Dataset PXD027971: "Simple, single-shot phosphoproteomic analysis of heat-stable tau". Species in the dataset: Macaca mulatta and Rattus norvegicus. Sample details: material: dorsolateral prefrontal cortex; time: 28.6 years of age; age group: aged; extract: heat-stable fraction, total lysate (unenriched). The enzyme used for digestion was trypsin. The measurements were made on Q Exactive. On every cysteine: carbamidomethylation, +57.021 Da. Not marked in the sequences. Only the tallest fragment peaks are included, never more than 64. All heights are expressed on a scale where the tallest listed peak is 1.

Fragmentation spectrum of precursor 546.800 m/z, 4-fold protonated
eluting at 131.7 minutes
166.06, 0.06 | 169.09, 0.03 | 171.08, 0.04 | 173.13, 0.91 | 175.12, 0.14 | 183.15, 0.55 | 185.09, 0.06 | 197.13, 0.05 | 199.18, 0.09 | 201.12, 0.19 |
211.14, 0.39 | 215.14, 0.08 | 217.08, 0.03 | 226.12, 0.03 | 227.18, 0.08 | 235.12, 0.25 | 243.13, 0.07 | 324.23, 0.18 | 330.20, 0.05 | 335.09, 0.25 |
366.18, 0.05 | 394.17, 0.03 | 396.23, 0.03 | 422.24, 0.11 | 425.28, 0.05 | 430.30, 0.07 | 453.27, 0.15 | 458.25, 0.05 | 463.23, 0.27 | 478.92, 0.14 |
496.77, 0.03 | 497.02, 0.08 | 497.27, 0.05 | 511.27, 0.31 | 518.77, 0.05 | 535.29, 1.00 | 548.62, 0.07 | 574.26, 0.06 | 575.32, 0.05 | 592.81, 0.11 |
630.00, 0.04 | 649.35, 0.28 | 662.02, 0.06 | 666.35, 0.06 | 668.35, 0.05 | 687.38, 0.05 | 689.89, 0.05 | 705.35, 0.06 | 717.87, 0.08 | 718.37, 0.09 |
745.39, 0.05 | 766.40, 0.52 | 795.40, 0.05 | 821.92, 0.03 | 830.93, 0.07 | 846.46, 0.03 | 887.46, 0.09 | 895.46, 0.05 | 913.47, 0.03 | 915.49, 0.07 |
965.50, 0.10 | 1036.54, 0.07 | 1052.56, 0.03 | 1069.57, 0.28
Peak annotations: 173.13 is a2 | 175.12 is y1 | 183.15 is internal PL-CO | 197.13 is internal VP | 199.18 is internal LL-CO | 201.12 is b2 | 211.14 is internal PL | 215.14 is internal LE-CO | 227.18 is internal LL | 235.12 is internal PH | 243.13 is internal LE | 324.23 is internal PLL | 366.18 is internal HLD | 422.24 is y7²⁺ | 453.27 is internal PLLE | 463.23 is internal PHLD | 478.92 is y12³⁺ | 496.77 is y17⁴⁺ | 511.27 is y13³⁺ | 535.29 is y9²⁺ | 592.81 is y10²⁺ | 649.35 is y11²⁺ | 662.02 is y17³⁺ | 687.38 is internal PLLEPH | 717.87 is y12²⁺ | 718.37 is y12²⁺ 13C | 766.40 is y13²⁺ | 821.92 is y14-H2O²⁺ | 830.93 is y14²⁺ | 887.46 is y15²⁺ | 1069.57 is y9
Putative IDs:
1. TVPLLEPHLDPEAAEQIRR	almost certain
Monoisotopic mass: 2183.1699 Da
Intensity explained: 78%
Peptide ends: one end was not made by the enzyme
Residues the ladder does not order: T1-V2, P3-L4, P11-E12, A13-R18